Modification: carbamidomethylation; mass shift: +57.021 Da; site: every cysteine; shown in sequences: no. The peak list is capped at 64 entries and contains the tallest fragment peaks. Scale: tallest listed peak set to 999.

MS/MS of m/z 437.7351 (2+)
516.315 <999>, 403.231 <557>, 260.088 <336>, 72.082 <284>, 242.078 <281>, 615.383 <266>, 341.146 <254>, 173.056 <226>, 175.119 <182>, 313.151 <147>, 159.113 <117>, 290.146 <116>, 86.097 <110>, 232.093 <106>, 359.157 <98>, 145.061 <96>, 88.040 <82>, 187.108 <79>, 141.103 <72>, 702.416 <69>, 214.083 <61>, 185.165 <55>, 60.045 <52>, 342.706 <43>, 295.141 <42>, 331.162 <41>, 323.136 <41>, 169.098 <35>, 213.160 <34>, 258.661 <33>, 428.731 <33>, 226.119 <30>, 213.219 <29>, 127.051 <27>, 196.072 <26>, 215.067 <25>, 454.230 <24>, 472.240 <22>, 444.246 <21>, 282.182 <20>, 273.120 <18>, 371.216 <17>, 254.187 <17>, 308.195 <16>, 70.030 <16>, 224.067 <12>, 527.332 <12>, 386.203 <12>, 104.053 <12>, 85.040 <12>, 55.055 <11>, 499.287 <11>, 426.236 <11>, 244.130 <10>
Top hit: DGSVILDR
Match confidence: secure
PTMs: none
Molecular formula: C36H63N11O14
Theoretical neutral mass: 873.4556 Da
Precursor error: +0.1 ppm
Share of listed intensity explained: 89%
Backbone bonds with an ion: 6 of 7
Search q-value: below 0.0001
From protein: Fatty acid synthase subunit beta, fungi type (CNAG_02099, J9VVH4)
Taxon: Cryptococcus neoformans
Measured neutral mass: 873.456 Da
Residues the ladder does not order: D1-G2
Ion assignments:
- y4, 516.315
- y3, 403.231
- b3, 260.088
- imm. V, 72.082
- b3-H2O, 242.078
- y5, 615.383
- b4-H2O, 341.146
- b2, 173.056
- y1, 175.119
- internal-SV-CO, 159.113
- y2, 290.146
- imm. L/I, 86.097
- a3, 232.093
- b4, 359.157
- a2, 145.061
- a1, 88.040
- internal-SV, 187.108
- y6, 702.416
- internal-VI-CO, 185.165
- imm. S, 60.045
- y6-H2O^2+, 342.706
- a4, 331.162
- internal-SV-H2O, 169.098
- internal-VI, 213.160
- y4^2+, 258.661
- prec-H2O^2+, 428.731
- internal-GSV-H2O, 226.119
- b5-H2O, 454.230
- b5, 472.240
- a5, 444.246
- y2-NH3, 273.120
- y7-H2O^2+, 371.216
- y5^2+, 308.195
- y3-NH3, 386.203
- y4-NH3, 499.287
- internal-GSV, 244.130

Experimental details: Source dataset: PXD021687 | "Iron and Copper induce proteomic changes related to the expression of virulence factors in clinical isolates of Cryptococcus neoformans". The biological source of the sample is Cryptococcus neoformans VNI. The peptides come from proteins digested with trypsin. Run on Q Exactive HF.